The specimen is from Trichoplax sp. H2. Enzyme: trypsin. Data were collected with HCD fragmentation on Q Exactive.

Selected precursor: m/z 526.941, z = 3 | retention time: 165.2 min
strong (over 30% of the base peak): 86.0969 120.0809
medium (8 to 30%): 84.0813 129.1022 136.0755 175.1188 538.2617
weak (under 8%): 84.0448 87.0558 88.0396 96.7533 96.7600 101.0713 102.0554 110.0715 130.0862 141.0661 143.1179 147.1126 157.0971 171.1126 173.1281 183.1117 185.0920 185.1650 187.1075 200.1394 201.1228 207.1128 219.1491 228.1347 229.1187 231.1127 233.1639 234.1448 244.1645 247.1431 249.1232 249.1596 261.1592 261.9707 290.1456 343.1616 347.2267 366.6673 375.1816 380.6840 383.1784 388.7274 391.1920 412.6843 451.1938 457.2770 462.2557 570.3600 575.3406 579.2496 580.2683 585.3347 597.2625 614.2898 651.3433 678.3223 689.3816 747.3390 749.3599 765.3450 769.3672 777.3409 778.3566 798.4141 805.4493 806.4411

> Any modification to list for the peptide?
The answer is no.

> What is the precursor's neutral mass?
The calculation (m/z − 1.00728) × 3 returns 1577.801 Da.

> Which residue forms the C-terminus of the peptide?
K, that is, lysine.

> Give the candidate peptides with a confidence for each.
LDRDNYINIDLSK [confident]

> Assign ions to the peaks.
- 147.11: y1
- 234.14: y2
- 347.23: y3
- 462.26: y4
- 575.34: y5
- 689.38: y6
- 229.12: b2
- 614.29: b5
- 129.10: y1-H2O
- 130.09: y1-NH3
- 597.26: b5-NH3
- 201.12: a2
- 343.16: internal NID
- 84.08: K-NH3 immonium
- 86.10: L/I immonium
- 87.06: N immonium
- 88.04: D immonium
- 136.08: Y immonium
Probably mixed in: ETTHQVSFLFTDR/3 at m/z 527.60, with y1 175.12, y2 290.15, y3 391.19, y4 538.26, y5 651.34, y6 798.41